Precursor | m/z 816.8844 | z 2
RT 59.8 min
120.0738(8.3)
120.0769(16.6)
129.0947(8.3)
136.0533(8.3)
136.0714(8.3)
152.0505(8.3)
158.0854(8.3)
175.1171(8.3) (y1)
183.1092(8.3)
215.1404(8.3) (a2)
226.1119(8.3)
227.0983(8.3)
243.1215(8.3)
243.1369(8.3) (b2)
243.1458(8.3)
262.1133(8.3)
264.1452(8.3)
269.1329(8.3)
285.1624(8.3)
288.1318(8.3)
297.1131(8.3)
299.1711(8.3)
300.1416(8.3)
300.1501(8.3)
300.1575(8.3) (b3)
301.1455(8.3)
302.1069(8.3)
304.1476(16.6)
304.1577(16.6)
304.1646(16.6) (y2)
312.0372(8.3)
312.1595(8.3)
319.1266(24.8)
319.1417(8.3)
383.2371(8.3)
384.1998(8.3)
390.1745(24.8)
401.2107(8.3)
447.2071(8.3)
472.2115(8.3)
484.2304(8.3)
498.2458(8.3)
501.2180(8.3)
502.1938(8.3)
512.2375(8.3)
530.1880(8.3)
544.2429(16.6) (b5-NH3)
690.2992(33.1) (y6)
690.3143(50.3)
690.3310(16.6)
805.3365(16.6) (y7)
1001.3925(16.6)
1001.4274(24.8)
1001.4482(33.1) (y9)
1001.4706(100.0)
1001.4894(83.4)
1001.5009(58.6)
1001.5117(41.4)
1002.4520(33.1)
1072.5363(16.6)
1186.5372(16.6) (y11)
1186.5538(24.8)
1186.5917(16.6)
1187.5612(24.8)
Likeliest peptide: LEGFNAPVDEGAEER, 99%
Mods: none
Elemental formula: C69H105N19O27
Theoretical neutral mass: 1631.7427 Da
Mass error: +7.0 ppm
Intensity explained: 15%
Backbone bonds with an ion: 8 of 14
Taxon: Chlamydomonas reinhardtii
Precursor neutral mass: 1631.754 Da
Specificity: one end was not made by the enzyme
Order not shown by the fragments: L1-E2, N5-A6, P7-V8, E10-E13

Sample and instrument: The sample under study is from Chlamydomonas reinhardtii. Phosphoproteomics of Chlamydomonas reinhardtii wild type and phototropin mutant cells to find kinases in the phototropin signaling pathway. Cells were dark acclimated and then exposed to blue light. Peptides were generated by digestion with trypsin. Acquisition was done on TripleTOF 5600.